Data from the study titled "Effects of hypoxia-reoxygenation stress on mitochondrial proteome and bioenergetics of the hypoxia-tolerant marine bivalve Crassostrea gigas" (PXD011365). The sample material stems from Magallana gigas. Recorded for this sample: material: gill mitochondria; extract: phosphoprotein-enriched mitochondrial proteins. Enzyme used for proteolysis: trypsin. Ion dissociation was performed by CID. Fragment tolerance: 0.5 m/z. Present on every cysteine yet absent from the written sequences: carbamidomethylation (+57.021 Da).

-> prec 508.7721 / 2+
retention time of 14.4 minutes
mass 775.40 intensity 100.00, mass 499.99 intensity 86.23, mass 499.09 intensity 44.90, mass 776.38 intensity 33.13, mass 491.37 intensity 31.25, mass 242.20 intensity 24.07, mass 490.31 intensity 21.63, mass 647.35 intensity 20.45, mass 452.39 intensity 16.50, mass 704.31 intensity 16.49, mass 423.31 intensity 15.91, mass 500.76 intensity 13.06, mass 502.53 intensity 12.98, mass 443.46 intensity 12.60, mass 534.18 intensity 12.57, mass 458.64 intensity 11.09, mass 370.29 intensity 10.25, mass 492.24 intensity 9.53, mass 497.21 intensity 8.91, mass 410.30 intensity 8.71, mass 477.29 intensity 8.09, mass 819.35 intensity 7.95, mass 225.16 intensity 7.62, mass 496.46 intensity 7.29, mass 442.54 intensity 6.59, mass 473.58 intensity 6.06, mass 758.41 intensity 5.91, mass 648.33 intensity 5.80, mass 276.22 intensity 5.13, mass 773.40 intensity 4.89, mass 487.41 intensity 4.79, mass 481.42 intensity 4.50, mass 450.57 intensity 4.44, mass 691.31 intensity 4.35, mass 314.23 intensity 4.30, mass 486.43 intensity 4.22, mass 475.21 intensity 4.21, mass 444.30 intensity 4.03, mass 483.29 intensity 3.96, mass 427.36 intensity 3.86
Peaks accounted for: 276.22 y2, 534.18 y5, 647.35 y6, 775.40 y7, 452.39 y8^2, 242.20 b2, 370.29 b3, 483.29 b4, 758.41 y7-NH3, 443.46 y8-H2O^2, 225.16 b2-NH3, 499.99 prec-H2O^2, 648.33 y6+i, 776.38 y7+i
Suggested sequence: IQQINSGEK (near certain)
Mods: none; Elemental formula: C42H73N13O16; Theoretical neutral mass: 1015.5298 Da; Precursor error: -0.2 ppm; Intensity explained: 56%; Backbone bonds with an ion: 5 of 8; Source protein: Small ribosomal subunit protein mS35 mitochondrial conserved domain-containing protein (A0A8W8JKB5); Protein positions: 286-294; Observed mass: 1015.530 Da